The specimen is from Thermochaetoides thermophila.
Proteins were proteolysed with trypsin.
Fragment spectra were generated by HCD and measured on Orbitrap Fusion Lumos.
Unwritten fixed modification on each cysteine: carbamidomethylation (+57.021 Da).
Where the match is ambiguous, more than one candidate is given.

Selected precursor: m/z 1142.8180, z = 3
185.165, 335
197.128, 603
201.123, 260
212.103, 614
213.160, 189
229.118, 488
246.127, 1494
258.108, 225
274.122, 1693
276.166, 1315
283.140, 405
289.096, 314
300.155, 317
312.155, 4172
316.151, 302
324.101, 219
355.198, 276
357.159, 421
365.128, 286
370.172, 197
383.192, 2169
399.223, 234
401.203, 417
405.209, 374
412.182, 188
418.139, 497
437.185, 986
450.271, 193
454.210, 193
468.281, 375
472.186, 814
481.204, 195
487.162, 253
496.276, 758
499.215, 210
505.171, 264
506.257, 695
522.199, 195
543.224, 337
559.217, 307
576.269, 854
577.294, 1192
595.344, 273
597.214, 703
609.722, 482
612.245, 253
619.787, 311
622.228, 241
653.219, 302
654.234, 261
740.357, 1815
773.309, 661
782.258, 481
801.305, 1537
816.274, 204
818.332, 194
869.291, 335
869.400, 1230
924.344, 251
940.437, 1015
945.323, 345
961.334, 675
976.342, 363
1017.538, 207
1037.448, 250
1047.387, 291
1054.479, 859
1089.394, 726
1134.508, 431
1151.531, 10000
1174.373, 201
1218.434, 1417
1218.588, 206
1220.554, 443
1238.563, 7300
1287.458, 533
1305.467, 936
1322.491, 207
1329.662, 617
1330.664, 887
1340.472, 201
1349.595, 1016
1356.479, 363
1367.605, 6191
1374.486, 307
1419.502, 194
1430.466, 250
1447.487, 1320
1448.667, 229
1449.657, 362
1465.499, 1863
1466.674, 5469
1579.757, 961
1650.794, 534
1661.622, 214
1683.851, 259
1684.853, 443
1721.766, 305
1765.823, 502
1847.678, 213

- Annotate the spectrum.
  1151.531 = y10, 1238.563 = y11, 1367.605 = y12, 1466.674 = y13, 312.155 = internal-PVD, 383.192 = internal-PVDA, 1465.499 = b11, 740.357 = y6, 274.122 = b2, 801.305 = b6, 246.127 = a2, 1218.434 = b9, 1447.487 = b11-H2O, 276.166 = y2, 869.400 = y7, 577.294 = y5, 1349.595 = y12-H2O, 940.437 = y8, 437.185 = b3, 1579.757 = y14, 1305.467 = b10, 1054.479 = y9, 576.269 = y10 2+, 472.186 = internal-CPVD, 496.276 = internal-PVDAI, 1089.394 = b8, 597.214 = b4, 506.257 = y4, 961.334 = b7, 773.309 = a6, 212.103 = internal-PN, 197.128 = internal-PV, 1650.794 = y15, 1287.458 = b10-H2O, 1765.823 = y16, 418.139 = internal-CQE, 229.118 = internal-VE, 1220.554 = y11-H2O, 1134.508 = y10-NH3, 357.159 = internal-CPV, 283.140 = internal-PNA, 405.209 = y3, 1449.657 = y13-NH3, 185.165 = internal-IV-CO, 300.155 = internal-DAI, 289.096 = internal-CQ, 619.787 = y11 2+, 316.151 = internal-VES, 365.128 = internal-CGF, 595.344 = internal-PVDAIV, 505.171 = internal-CQES, 654.234 = b5, 201.123 = internal-VE-CO, 1037.448 = y9-NH3, 399.223 = internal-VDAI, 1448.667 = y13-H2O, 258.108 = internal-QE, 324.101 = internal-YC, 1661.622 = b13, 1847.678 = b15, 370.172 = internal-SPNA, 213.160 = internal-IV, 412.182 = internal-PNAE

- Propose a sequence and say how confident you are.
    CIYCGFCQESCPVDAIVESPNAEYATETR | 99%

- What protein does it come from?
  Oxidoreductase-like protein (CTHT_0050220, G0SBG8, Chaetomium thermophilum), residues 823 to 851.

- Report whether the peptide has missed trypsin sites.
  No.

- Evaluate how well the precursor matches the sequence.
  Calc. m/z 1142.8176, error +0.4 ppm.